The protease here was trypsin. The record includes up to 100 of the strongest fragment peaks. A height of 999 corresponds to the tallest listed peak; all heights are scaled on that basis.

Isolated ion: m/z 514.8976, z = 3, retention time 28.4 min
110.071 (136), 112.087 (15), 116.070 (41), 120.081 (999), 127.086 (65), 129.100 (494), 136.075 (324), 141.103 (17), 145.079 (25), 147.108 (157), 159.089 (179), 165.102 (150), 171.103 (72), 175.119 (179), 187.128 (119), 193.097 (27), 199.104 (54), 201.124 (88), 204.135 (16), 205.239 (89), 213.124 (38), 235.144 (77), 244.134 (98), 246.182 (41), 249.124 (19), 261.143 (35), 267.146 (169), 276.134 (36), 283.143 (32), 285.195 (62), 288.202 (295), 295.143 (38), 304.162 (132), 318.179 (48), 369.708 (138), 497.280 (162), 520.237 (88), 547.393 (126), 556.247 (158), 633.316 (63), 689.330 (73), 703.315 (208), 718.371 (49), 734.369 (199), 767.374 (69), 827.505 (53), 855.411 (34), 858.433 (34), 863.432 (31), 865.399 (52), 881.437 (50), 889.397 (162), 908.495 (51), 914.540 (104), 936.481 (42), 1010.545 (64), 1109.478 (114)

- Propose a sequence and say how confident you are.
  FQSAGYWFHDER [confident]

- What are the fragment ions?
  imm H 110.071
imm R-NH3 112.087
imm F 120.081
imm Y 136.075
y1+ 175.119
b2+ 276.134
y2+ 304.162
y4+ 556.247
y5+ 703.315
y6+ 889.397
y8+ 1109.478

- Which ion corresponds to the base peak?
  m/z 120.081 corresponds to imm F, i.e. the immonium ion of phenylalanine.